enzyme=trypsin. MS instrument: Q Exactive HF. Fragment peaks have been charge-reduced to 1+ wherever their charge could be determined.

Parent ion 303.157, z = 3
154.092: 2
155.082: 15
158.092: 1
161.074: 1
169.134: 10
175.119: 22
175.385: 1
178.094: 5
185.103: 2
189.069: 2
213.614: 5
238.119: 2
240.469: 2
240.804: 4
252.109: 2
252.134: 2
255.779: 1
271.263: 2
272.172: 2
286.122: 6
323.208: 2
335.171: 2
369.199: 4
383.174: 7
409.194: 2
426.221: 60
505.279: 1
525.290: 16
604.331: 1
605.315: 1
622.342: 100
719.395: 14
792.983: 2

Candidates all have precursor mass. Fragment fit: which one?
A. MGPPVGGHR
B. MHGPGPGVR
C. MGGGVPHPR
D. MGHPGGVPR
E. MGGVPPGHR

(A)

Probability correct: 0.99
Ions assigned: 155.082 int GP; 158.092 y1-NH3; 161.074 a2; 175.119 y1; 185.103 y3 2+; 189.069 b2; 213.614 y4 2+; 240.469 y7 3+; 252.109 int GGH; 252.134 int GPP; 286.122 b3; 369.199 y3; 383.174 b4; 409.194 y4-NH3; 426.221 y4; 525.290 y5; 605.315 y6-NH3; 622.342 y6; 719.395 y7